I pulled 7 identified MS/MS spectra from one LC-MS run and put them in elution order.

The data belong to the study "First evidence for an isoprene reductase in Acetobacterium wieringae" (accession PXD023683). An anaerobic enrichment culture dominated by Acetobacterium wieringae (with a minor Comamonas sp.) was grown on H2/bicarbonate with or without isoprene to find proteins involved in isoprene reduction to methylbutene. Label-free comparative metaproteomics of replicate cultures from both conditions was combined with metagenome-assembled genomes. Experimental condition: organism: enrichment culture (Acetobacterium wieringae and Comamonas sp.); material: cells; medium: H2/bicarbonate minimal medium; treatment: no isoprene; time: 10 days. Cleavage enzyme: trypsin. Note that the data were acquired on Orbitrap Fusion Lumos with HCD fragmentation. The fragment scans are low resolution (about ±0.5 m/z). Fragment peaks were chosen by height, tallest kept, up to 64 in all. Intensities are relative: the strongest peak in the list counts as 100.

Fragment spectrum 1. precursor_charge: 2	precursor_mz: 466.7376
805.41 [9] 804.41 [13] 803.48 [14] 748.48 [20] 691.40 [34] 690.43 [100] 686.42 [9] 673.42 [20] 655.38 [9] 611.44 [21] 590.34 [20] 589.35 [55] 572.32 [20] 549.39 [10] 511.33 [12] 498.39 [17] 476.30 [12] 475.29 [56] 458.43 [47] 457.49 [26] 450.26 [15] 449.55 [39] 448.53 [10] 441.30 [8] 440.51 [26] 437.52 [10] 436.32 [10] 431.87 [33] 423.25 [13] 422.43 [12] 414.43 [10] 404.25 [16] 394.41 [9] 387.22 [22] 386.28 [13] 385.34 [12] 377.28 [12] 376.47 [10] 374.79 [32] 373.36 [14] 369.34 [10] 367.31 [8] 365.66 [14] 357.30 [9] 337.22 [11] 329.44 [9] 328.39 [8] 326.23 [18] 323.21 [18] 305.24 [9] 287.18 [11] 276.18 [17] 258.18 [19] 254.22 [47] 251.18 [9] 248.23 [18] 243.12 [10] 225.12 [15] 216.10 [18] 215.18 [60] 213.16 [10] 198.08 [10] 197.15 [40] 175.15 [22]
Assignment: ELTNAQEK
Conf.: near certain, 98%
PTMs: none
Explained intensity: 36%
Measured neutral mass: 931.461 Da
Assigned peaks: y6 at 690.43; a2 at 215.18; y4 at 475.29; y5 at 589.35; y6+i at 691.40; y5+i at 590.34; b3-H2O at 326.23; y2 at 276.18; y3 at 404.25; b2-H2O at 225.12; y7 at 803.48; y3-H2O at 386.28; y4+i at 476.30; b5-H2O at 511.33; b2 at 243.12

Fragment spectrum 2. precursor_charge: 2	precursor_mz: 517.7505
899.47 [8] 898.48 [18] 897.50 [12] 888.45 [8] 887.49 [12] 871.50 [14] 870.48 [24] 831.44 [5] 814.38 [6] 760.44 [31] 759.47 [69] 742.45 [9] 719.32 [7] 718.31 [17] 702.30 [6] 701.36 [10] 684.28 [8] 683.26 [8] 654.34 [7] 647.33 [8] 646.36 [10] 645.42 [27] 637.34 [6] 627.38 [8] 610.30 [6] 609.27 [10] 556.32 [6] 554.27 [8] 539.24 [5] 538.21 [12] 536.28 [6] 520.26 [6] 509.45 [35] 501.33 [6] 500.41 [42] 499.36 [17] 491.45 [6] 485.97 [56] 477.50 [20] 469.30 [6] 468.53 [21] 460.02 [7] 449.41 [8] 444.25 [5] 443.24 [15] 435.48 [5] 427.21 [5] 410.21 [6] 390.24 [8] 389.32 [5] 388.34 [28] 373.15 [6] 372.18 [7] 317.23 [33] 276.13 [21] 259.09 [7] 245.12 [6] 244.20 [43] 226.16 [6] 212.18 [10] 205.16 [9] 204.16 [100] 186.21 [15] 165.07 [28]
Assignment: M[Oxidation]QNEQAIGK
Conf.: near certain, 99%
PTMs: oxidation on M1
Explained intensity: 48%
Measured neutral mass: 1033.486 Da
Assigned peaks: y2 at 204.16; y7 at 759.47; y3 at 317.23; y7+i at 760.44; y4 at 388.34; y6 at 645.42; y8-NH3 or b8-H2O at 870.48; b2 at 276.13; b6 at 718.31; y5-NH3 at 499.36; y8 at 887.49; y6+i at 646.36; b6-NH3 at 701.36; y7-NH3 at 742.45; y6-H2O at 627.38; b8 at 888.45; b3 at 390.24; b3-H2O at 372.18; b2-NH3 at 259.09; b6+i at 719.32; b6-NH3+i at 702.30; b7-NH3 at 814.38; b7 at 831.44; y4+i at 389.32

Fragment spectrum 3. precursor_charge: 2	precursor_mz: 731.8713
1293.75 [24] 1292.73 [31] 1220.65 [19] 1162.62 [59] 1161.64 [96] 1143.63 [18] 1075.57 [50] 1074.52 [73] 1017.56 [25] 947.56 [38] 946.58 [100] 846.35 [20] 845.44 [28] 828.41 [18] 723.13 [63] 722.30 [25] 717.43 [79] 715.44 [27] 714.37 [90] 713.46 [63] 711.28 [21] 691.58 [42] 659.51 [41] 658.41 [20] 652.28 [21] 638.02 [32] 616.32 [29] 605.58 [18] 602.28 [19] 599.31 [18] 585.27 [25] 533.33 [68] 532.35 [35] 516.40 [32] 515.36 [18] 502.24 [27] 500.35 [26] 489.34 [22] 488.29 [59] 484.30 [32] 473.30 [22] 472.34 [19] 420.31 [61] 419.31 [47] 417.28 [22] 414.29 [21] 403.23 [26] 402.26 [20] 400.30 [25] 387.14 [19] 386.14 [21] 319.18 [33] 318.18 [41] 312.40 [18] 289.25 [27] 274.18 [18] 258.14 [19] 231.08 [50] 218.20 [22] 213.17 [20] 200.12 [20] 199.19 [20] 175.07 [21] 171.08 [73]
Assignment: AVMSGATQTQAQAAK
Conf.: near certain, 99%
PTMs: none
Explained intensity: 45%
Measured neutral mass: 1461.728 Da
Assigned peaks: y9 at 946.58; y12 at 1161.64; y7 at 717.43; b2 at 171.08; y11 at 1074.52; parent-H2O^2 at 723.13; y12+i at 1162.62; y5 at 488.29; y11+i at 1075.57; y9+i at 947.56; y13 at 1292.73; y6 at 616.32; y8 at 845.44; y3 at 289.25; y10 at 1017.56; y4-NH3 at 400.30; y13+i at 1293.75; y4 at 417.28; y2 at 218.20; y2-H2O at 200.12; a3 at 274.18; y8-NH3 at 828.41; y6-NH3 at 599.31; y12-H2O at 1143.63

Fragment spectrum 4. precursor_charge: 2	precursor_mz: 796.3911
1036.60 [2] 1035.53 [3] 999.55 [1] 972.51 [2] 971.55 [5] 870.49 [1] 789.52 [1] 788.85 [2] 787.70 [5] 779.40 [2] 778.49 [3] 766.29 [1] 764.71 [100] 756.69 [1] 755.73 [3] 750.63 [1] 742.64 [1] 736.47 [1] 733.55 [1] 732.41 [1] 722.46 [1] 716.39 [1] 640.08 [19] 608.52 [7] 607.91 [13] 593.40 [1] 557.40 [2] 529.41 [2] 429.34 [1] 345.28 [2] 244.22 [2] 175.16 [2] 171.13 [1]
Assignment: VVDSRPSEEGTM[Oxidation]IR
Conf.: very likely, 90%
PTMs: oxidation on M12
Explained intensity: 23%
Measured neutral mass: 1590.768 Da
Assigned peaks: y11^2 at 640.08; a9 at 971.55; parent-H2O^2 at 787.70; y9 at 1035.53; b5 at 557.40; y1 at 175.16; y9+i at 1036.60; b9 at 999.55; y5 at 593.40; y6 at 722.46; b8 at 870.49

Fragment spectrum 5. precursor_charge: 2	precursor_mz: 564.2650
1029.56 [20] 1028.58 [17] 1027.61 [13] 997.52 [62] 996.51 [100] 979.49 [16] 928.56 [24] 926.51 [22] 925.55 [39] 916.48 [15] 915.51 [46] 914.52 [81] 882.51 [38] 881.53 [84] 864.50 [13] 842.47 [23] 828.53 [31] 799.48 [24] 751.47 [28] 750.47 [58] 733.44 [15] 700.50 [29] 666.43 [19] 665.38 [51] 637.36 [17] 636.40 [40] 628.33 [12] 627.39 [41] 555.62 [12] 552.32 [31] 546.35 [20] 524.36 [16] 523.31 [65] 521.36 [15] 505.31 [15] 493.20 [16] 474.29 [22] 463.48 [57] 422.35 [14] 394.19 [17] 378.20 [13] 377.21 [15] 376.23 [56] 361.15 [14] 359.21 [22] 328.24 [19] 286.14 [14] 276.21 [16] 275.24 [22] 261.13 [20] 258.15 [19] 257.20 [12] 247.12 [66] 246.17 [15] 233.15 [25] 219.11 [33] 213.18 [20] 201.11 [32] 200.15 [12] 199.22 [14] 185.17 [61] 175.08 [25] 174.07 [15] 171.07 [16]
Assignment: MDMNLFTQK
Conf.: near certain, 99%
PTMs: none
Explained intensity: 44%
Measured neutral mass: 1126.515 Da
Assigned peaks: y8 at 996.51; y7 at 881.53; b2 at 247.12; y4 at 523.31; y8+i at 997.52; y6 at 750.47; y3 at 376.23; y5 at 636.40; y7+i at 882.51; a2 at 219.11; y6+i at 751.47; y3-NH3 at 359.21; y2 at 275.24; y2-NH3 at 258.15; y5+i at 637.36; y4+i at 524.36; y8-NH3 at 979.49; y3+i at 377.21; y4-H2O at 505.31; y6-NH3 at 733.44; y7-NH3 at 864.50; y2-H2O at 257.20

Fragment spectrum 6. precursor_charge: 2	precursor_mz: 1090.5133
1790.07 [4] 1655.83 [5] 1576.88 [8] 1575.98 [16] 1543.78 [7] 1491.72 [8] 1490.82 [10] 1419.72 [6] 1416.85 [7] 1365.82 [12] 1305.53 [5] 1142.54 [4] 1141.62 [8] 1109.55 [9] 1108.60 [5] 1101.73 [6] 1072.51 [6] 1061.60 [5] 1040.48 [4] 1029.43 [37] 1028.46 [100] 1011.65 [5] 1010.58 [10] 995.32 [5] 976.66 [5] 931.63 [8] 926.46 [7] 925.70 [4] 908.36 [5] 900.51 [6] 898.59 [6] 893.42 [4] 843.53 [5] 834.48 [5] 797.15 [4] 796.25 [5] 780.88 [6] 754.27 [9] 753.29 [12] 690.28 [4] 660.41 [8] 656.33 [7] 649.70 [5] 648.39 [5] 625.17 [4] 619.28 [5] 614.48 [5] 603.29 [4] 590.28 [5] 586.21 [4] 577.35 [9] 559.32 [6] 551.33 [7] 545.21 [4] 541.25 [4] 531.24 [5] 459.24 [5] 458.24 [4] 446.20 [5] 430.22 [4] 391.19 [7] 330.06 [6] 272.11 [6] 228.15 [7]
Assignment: GLGAFMIADYIPPEDQADEK
Conf.: near certain, 99%
PTMs: none
Explained intensity: 48%
Measured neutral mass: 2179.012 Da
Assigned peaks: y9 at 1028.46; y9+i at 1029.43; y13 at 1490.82; y9-H2O at 1010.58; b6 at 577.35; y13+i at 1491.72; y8 at 931.63; y10 at 1141.62; y3 at 391.19; b3 at 228.15; y12 at 1419.72; b6-H2O at 559.32; y7 at 834.48; y9-H2O+i at 1011.65; b5 at 446.20; y5 at 590.28; y10+i at 1142.54; b17 at 1790.07; b7 at 690.28

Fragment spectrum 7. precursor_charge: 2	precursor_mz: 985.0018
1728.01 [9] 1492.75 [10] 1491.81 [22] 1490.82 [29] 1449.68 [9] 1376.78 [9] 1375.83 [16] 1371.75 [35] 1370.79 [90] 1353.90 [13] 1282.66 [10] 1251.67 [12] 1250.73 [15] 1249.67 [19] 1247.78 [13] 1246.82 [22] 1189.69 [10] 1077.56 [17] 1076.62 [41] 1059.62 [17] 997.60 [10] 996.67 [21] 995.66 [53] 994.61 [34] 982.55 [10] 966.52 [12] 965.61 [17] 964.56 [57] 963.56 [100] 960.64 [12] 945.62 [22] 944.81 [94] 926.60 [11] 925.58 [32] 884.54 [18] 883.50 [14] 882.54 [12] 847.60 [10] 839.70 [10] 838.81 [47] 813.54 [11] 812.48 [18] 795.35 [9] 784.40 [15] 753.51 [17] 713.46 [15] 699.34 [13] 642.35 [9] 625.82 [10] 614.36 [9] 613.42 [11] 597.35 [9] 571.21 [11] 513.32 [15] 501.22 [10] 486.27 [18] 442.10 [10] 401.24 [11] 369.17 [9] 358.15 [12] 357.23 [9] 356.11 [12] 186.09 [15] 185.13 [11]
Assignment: LQDELPDVVLSDIEMPR
Conf.: very likely, 90%
PTMs: none
Explained intensity: 16%
Measured neutral mass: 1967.989 Da
Assigned peaks: y12 at 1370.79; y12+i at 1371.75; b4 at 486.27; y9 at 1059.62; y8 at 960.64; a8 at 882.54; y7 at 847.60; y15 at 1728.01